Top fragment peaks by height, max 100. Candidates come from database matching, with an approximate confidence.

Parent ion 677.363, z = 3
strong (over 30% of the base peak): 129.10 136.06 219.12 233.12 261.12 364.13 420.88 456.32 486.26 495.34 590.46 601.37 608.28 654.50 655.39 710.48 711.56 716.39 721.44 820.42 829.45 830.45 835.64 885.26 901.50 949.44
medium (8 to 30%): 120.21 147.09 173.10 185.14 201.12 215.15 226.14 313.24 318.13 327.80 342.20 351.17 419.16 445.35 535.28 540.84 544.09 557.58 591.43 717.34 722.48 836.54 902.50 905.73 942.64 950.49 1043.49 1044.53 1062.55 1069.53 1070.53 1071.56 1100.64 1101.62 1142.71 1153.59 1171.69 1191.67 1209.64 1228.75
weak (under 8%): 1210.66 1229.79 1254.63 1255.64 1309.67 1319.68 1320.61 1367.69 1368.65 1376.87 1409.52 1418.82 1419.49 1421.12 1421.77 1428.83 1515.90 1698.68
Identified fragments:
147.09,y1
364.13,y3
495.34,y4
608.28,y5
721.44,y6
820.42,y7
949.44,y8
1062.55,y9
1191.67,y10
1319.68,y11
1418.82,y12
835.64,y14^2
557.58,y14^3
1210.66,b10
1309.67,b11
942.64,b16^2
129.10,y1-H2O
342.20,b3-H2O
233.12,a2
261.12,y2 or b2
885.26,y15^2 or b15^2
722.48,y6 iso1
Proposed sequence: FLVHN(deam)VKELEVLLMCNK
Match confidence: 75%
Other contenders: FLVHNVKELEVLLMCNK picked at isotope +1, probability 5%; something else, probability 20%
The 1 Da shift has two readings: isotope or deamidation.
Precursor neutral mass: 2029.067 Da

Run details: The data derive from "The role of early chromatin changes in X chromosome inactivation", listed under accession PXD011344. Sample species: Mus musculus. The sample: strain: TX1072 female embryonic stem cell line or derived clone; material: embryonic stem cell nuclear extract; extract: anti-FLAG immunoprecipitation, on-bead digest. enzyme=trypsin. Recorded with HCD fragmentation (instrument: Orbitrap Fusion). MS2 resolution: low (0.5 m/z tolerance).